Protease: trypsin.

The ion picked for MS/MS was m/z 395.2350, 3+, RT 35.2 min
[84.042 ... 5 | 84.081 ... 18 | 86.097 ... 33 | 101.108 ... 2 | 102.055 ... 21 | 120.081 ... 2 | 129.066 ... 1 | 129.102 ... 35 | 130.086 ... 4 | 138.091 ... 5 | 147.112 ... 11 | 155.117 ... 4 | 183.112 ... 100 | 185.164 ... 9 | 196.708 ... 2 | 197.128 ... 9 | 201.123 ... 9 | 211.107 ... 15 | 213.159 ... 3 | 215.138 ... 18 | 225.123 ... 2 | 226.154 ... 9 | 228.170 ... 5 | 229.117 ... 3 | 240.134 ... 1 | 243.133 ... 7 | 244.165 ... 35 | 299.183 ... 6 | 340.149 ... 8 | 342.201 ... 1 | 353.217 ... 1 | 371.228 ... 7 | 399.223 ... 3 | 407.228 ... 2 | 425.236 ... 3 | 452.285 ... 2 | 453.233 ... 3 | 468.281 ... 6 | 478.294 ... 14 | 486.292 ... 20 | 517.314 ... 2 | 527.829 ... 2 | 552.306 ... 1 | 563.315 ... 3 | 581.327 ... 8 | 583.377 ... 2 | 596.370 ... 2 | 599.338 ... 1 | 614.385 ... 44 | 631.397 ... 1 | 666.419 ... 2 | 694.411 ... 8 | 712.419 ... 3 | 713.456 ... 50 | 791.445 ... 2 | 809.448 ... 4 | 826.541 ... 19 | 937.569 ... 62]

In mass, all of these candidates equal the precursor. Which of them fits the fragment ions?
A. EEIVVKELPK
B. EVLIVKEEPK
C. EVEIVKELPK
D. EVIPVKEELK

Which one? C, EVEIVKELPK. Matched b and y fragment ions: 6 for A, 6 for B, 9 for C and 6 for D.

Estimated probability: 99%
Explained peaks: 84.081 K-NH3 immonium, 86.097 L/I immonium, 101.108 K immonium, 102.055 a1, 129.102 y1-H2O, 130.086 y1-NH3, 147.112 y1, 185.164 IV-CO internal, 201.123 a2, 211.107 b2-H2O, 213.159 IV internal, 215.138 EI-CO internal, 225.123 EI-H2O internal, 226.154 y2-H2O, 228.170 VK internal, 229.117 b2, 243.133 EI internal, 244.165 y2, 299.183 y5-NH3^2, 340.149 b3-H2O, 342.201 VEI internal, 353.217 KEL-H2O internal, 371.228 KEL internal, 453.233 b4-H2O, 468.281 y4-H2O, 478.294 y8^2, 486.292 y4, 527.829 y9^2, 552.306 b5-H2O, 596.370 y5-H2O, 614.385 y5, 713.456 y6, 826.541 y7, 937.569 y8-H2O